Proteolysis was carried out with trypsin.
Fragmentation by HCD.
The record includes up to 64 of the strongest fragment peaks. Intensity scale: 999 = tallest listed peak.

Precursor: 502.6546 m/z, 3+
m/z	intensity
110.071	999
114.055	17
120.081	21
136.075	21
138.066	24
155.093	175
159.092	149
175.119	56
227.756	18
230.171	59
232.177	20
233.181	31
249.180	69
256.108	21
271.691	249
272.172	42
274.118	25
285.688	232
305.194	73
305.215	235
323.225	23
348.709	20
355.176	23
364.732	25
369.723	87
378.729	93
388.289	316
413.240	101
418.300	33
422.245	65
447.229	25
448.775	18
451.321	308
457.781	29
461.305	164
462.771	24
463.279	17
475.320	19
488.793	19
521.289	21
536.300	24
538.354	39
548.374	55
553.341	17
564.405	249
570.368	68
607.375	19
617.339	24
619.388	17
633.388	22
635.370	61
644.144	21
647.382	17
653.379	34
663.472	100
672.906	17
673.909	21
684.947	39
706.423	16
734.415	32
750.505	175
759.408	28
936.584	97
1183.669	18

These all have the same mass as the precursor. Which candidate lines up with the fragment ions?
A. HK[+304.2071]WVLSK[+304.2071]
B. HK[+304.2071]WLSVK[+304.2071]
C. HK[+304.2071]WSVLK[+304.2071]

HK[+304.2071]WSVLK[+304.2071], listed as C.

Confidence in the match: confident, 99%
Fragment annotation: 110.071 [imm(H)]; 159.092 [imm(W)]; 256.108 [internal WS-H2O]; 274.118 [internal WS]; 285.688 [b2 2+]; 305.215 [cleaved tag]; 369.723 [b3-H2O 2+]; 378.729 [b3 2+]; 413.240 [b4-H2O 2+]; 422.245 [b4 2+]; 451.321 [y1]; 462.771 [b5-H2O 2+]; 553.341 [b2-NH3]; 564.405 [y2]; 570.368 [b2]; 619.388 [internal K[+304.2071]W]; 663.472 [y3]; 684.947 [y6 2+]; 706.423 [internal K[+304.2071]WS]; 750.505 [y4]; 936.584 [y5]